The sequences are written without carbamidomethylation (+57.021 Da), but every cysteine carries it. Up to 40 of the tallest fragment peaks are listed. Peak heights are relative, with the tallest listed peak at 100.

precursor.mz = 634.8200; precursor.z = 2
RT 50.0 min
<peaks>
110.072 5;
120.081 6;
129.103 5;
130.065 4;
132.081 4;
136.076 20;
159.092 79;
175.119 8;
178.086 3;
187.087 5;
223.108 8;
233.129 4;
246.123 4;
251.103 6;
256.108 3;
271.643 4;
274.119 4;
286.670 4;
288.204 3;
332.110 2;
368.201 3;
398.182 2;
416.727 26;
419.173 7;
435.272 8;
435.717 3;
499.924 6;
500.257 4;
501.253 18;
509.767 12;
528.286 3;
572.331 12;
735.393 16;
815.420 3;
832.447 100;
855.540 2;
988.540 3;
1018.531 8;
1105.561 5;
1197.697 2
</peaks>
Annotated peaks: 175.119 is y1, 288.204 is y2, 435.272 is y3, 572.331 is y4, 286.670 is y4^2+, 735.393 is y5, 368.201 is y5^2+, 832.447 is y6, 416.727 is y6^2+, 1018.531 is y7, 509.767 is y7^2+, 1105.561 is y8, 251.103 is b2, 815.420 is y6-NH3, 501.253 is y7-NH3^2+, 419.173 is b3-H2O, 223.108 is a2, 246.123 is internal SW-CO, 256.108 is internal SW-H2O, 274.119 is internal SW, 398.182 is internal PYH, 110.072 is H immonium, 120.081 is F immonium, 136.076 is Y immonium, 159.092 is W immonium
Ranked matches:
- YSWPYHFLR	0.90
PTMs: none
Theoretical neutral mass: 1267.6138 Da
Mass error: +9.2 ppm
Matched intensity: 87%
Bonds covered: 8 of 8
Organism: Homo sapiens

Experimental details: Source organism: Homo sapiens. Fragmentation type: HCD.